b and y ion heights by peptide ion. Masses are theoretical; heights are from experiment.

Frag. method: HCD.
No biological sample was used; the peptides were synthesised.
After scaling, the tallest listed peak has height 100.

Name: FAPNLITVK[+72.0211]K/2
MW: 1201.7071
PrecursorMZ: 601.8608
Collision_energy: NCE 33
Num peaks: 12
147.113 19 y1
219.113 17 b2
316.166 3 b3
347.229 58 y2
446.297 26 y3
492.808 96 y8^2
543.293 2 b5
547.345 100 y4
660.429 70 y5
773.513 58 y6
887.556 53 y7
984.609 47 y8

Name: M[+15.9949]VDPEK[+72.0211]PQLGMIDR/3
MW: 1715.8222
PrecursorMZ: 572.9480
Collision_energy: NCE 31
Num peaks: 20
175.119 100 y1
247.111 18 b2
290.146 7 y2
362.138 39 b3
394.678 4 b6^2
403.230 14 y3
416.721 6 y7^2
465.247 13 y8^2
534.270 10 y4
588.233 15 b5
591.292 87 y5
592.287 21 b10^2
629.827 2 y10^2
704.376 47 y6
788.349 37 b6
832.435 17 y7
885.402 11 b7
929.487 39 y8
1013.461 2 b8
1129.603 1 y9

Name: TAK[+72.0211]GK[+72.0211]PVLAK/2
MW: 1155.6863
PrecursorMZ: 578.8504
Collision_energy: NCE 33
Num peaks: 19
147.113 19 y1
173.092 18 b2
218.150 23 y2
331.234 19 y3
364.239 1 y6^2
373.208 26 b3
413.737 1 b7^2
430.230 4 b4
430.302 2 y4
492.808 50 y8^2
527.355 75 y5
528.327 2 y9^2
630.346 5 b5
727.398 1 b6
727.471 15 y6
784.493 100 y7
826.467 2 b7
984.609 50 y8
1055.646 4 y9

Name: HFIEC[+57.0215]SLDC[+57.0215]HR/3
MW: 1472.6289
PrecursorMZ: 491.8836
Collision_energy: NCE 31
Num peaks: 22
156.593 1 y2^2
175.119 100 y1
236.608 7 y3^2
264.134 9 b4^2
285.135 37 b2
294.121 10 y4^2
344.150 10 b5^2
350.663 9 y5^2
398.219 18 b3
472.209 29 y3
527.261 17 b4
538.716 1 y8^2
587.235 39 y4
595.258 4 y9^2
668.792 3 y10^2
687.292 12 b5
700.320 10 y5
774.324 8 b6
787.352 12 y6
947.382 3 y7
1002.435 2 b8
1076.425 5 y8

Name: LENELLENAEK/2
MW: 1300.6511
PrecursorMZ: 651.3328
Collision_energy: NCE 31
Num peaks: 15
147.113 100 y1
243.134 62 b2
276.155 5 y2
347.193 18 y3
357.177 39 b3
461.235 43 y4
590.278 22 y5
599.304 15 b5
703.362 40 y6
712.388 8 b6
816.446 29 y7
945.489 12 y8
955.473 4 b8
1059.532 45 y9
1188.574 17 y10

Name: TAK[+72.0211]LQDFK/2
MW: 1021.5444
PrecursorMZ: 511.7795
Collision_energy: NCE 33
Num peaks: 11
147.113 50 y1
173.092 37 b2
294.181 84 y2
373.208 51 b3
409.208 31 y3
425.737 12 y6^2
461.256 7 y7^2
537.267 37 y4
650.351 98 y5
850.467 100 y6
921.504 28 y7

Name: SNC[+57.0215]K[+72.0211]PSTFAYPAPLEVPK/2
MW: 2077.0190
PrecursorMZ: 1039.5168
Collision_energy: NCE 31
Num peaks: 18
147.113 33 y1
202.082 45 b2
244.166 100 y2
343.234 44 y3
472.277 19 y4
507.287 7 y9^2
614.769 1 b10^2
659.282 3 b5
682.413 42 y6
850.503 74 y8
996.001 17 y17^2
1013.567 19 y9
1084.604 13 y10
1231.672 17 y11
1325.583 5 b11
1332.720 18 y12
1493.673 3 b13
1516.805 57 y14

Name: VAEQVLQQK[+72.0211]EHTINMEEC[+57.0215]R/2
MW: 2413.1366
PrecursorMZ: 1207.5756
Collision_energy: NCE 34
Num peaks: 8
171.113 17 b2
175.119 39 y1
300.155 31 b3
428.214 100 b4
527.282 49 b5
640.366 16 b6
768.425 16 b7
1362.701 10 b11

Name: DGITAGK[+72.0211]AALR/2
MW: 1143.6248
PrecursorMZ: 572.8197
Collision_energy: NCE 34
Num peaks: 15
173.056 4 b2
175.119 14 y1
286.140 11 b3
288.203 5 y2
344.211 2 y6^2
359.240 7 y3
379.730 2 y7^2
387.187 7 b4
430.277 18 y4
458.225 1 b5
630.393 9 y5
687.415 78 y6
758.452 57 y7
859.500 100 y8
972.584 1 y9

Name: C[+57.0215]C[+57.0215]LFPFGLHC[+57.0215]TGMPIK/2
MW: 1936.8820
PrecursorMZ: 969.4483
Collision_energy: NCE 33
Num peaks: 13
147.113 12 y1
321.069 87 b2
357.250 17 y3
434.153 100 b3
581.221 9 b4
679.341 15 y12^2
806.390 15 y7
943.449 24 y8
1056.533 8 y9
1113.554 14 y10
1260.623 8 y11
1357.676 90 y12
1504.744 18 y13

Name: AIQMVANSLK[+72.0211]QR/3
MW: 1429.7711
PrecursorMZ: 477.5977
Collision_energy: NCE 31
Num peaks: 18
175.119 54 y1
185.128 27 b2
252.150 19 y3^2
303.178 19 y2
308.692 8 y4^2
313.187 27 b3
444.228 16 b4
503.294 100 y3
543.296 8 b5
616.378 27 y4
680.374 3 y11^2
703.410 15 y5
728.376 5 b7
815.408 6 b8
817.453 10 y6
888.490 28 y7
987.558 6 y8
1118.599 1 y9

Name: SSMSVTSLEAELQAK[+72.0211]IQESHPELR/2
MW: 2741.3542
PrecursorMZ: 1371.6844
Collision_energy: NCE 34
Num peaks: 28
175.071 5 b2
175.119 19 y1
288.203 40 y2
306.112 6 b3
393.144 15 b4
417.246 6 y3
492.212 7 b5
514.298 100 y4
593.260 6 b6
651.357 28 y5
680.292 3 b7
738.389 40 y6
793.376 3 b8
867.432 25 y7
922.419 7 b9
993.456 6 b10
995.490 44 y8
1075.558 3 y18^2
1108.575 44 y9
1122.498 4 b11
1235.582 4 b12
1308.691 39 y10
1379.728 50 y11
1507.786 41 y12
1620.870 33 y13
1749.913 23 y14
1820.950 28 y15
1949.993 20 y16

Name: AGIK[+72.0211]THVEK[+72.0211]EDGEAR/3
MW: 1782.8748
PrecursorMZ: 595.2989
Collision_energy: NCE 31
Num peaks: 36
129.066 23 b2
175.119 16 y1
216.614 1 y4^2
242.150 6 b3
246.156 36 y2
272.160 2 b5^2
274.127 2 y5^2
338.648 1 y6^2
340.690 3 b6^2
375.199 3 y3
432.220 34 y4
438.707 7 y7^2
442.266 4 b4
454.745 2 b8^2
503.228 2 y8^2
543.314 1 b5
547.247 34 y5
552.762 1 y9^2
554.803 4 b9^2
619.325 2 b10^2
621.291 26 y10^2
671.815 40 y11^2
676.290 35 y6
680.373 6 b6
771.873 100 y12^2
779.441 4 b7
828.415 21 y13^2
856.926 37 y14^2
876.406 18 y7
908.484 6 b8
1005.448 21 y8
1104.517 18 y9
1108.600 1 b9
1237.642 1 b10
1241.576 6 y10
1342.623 4 y11

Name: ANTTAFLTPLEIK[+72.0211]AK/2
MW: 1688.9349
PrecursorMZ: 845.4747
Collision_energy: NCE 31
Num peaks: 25
147.113 16 y1
186.087 31 b2
218.150 11 y2
287.135 15 b3
418.266 36 y3
435.768 2 y7^2
459.220 16 b5
486.292 1 y8^2
531.350 32 y4
606.288 7 b6
660.393 11 y5
719.372 7 b7
773.477 1 y6
809.956 2 y14^2
820.420 2 b8
870.529 100 y7
971.577 62 y8
1030.557 11 b10
1084.661 37 y9
1159.599 1 b11
1231.730 57 y10
1272.683 2 b12
1302.767 25 y11
1403.814 7 y12
1504.862 4 y13